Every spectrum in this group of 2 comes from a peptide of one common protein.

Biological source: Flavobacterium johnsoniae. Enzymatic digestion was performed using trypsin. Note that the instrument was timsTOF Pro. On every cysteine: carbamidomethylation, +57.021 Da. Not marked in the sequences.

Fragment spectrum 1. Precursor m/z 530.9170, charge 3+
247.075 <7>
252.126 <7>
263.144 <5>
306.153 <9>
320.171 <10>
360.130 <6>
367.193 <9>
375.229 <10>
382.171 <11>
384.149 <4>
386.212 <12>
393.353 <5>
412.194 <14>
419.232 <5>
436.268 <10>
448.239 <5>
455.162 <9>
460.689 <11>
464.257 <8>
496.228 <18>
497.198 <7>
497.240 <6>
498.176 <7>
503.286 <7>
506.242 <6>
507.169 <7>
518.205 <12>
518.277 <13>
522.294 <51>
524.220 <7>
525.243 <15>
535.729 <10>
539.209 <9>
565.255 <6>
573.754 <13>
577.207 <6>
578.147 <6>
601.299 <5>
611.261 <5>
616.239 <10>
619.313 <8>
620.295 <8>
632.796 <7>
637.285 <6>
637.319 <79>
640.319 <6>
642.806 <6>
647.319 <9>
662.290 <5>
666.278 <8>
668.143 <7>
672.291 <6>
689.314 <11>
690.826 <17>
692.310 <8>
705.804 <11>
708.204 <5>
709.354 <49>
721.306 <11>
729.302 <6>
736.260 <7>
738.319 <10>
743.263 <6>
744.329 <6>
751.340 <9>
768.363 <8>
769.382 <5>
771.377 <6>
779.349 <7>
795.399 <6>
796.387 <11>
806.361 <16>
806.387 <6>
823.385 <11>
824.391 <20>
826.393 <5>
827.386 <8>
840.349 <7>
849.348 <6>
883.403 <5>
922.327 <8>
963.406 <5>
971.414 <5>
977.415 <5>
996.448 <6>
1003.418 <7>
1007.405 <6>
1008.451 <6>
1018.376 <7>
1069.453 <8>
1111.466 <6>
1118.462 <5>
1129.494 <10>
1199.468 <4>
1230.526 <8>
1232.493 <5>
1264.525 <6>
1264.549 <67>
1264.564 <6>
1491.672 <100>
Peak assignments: 375.229: y3 +IDK | 522.294: y4 +F | 637.319: y5 +D | 768.363: y6 +M | 996.448: y8 +NN | 1264.549: y10 +HM | 689.314: y11++ +L | 1491.672: y12 +N | 464.257: b4 | 709.354: b6 +MN | 823.385: b7 +N | 412.194: b7++ | 1069.453: b9 +MD | 619.313: y5-H2O | 620.295: y5-NH3 | 751.340: y6-NH3 | 692.310: b6-NH3 | 806.361: b7-NH3 | 436.268: a4 | 795.399: a7 | 525.243: precursor-NH3+++ | 247.075: internal MD
Peptide matches: {"VNLHMNNMDFIDK": 0.99}

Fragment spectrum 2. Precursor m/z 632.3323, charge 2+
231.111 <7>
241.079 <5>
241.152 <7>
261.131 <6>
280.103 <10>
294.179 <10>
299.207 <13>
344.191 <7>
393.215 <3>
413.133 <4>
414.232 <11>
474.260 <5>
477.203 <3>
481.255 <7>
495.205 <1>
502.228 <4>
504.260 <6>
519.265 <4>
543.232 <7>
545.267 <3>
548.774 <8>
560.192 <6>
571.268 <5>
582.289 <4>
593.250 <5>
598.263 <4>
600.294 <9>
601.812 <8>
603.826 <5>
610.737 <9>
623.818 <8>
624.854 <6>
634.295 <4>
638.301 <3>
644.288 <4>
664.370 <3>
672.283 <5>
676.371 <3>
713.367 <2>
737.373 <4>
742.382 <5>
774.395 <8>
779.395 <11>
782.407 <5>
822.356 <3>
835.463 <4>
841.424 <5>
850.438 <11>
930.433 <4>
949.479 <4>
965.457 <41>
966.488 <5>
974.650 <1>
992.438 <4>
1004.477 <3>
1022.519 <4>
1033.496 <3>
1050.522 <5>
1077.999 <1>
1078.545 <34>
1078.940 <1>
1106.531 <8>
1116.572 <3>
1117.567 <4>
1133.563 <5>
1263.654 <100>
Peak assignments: 294.179: y2 +FK | 664.370: y5 +LQE | 779.395: y6 +D | 850.438: y7 +A | 965.457: y8 +D | 1078.545: y9 +I | 603.826: y10++ +K | 299.207: b3 +GKI | 414.232: b4 +D | 600.294: b6 +AD | 1117.567: b10 | 582.289: b6-H2O | 623.818: precursor-NH3++ | 1263.654: precursor
Peptide matches: {"GKIDADLQEFK": 0.99}

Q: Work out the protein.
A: Translocation and assembly module TamB C-terminal domain-containing protein (SAMN05444388_10262, A0A1M5IEC4).

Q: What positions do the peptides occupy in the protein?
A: VNLHMNNMDFIDK (379-391), GKIDADLQEFK (645-655).

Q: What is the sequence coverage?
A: They account for 24 of the protein's 1494 residues (2%).